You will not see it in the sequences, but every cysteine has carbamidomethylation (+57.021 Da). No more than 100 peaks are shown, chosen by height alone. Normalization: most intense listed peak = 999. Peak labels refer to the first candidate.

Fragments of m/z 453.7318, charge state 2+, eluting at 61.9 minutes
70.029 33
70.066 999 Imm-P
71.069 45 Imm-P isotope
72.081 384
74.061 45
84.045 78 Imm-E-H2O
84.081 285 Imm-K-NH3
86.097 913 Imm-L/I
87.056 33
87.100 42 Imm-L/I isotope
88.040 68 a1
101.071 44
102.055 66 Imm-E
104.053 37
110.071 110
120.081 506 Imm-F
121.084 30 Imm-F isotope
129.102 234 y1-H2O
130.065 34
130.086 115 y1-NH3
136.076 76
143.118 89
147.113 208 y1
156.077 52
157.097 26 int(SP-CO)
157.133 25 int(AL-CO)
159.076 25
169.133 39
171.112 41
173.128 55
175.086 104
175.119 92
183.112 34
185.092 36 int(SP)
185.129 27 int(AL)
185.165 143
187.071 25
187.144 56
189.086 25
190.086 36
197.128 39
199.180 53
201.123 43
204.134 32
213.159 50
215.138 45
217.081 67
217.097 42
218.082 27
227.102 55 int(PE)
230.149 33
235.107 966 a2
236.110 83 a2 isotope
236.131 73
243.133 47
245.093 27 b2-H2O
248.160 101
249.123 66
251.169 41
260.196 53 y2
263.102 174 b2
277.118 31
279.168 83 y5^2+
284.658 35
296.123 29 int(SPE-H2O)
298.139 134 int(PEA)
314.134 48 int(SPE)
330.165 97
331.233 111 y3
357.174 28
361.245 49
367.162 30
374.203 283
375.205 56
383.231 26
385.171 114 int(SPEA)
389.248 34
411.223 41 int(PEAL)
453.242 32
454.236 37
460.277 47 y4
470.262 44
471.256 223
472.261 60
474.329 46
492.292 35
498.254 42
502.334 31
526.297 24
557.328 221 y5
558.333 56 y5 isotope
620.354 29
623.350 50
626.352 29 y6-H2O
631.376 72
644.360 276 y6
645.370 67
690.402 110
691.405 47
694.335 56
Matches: {"DFSPEALK": "99%"}
Modified residues: none; Formula: C41H63N9O14; Monoisotopic mass: 905.4494 Da; Error: -0.4 ppm; Share of listed intensity explained: 61%; Bonds covered: 6 of 7; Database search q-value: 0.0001; From protein: Eukaryotic translation initiation factor 3 subunit H (Eif3h, Q91WK2); Residues: 181-188; Precursor neutral mass: 905.449 Da; Order not fixed by the main ion series: D1-F2

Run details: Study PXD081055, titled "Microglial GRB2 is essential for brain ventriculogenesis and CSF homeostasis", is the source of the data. Species: Mus musculus. The study asks how loss of the adaptor protein GRB2 in microglia affects brain development and cerebrospinal fluid homeostasis. Whole brains from control (Grb2 fl/fl) mice and hydrocephalic mice with microglia-specific Grb2 deletion (Cx3cr1-Cre Grb2 fl/fl) were compared by label-free proteomics. Experimental condition: material: whole brain; genotype: wild type (Grb2 fl/fl control). The proteins underwent trypsin digestion. Peptides were fragmented with HCD and the spectra were recorded on Q Exactive Plus.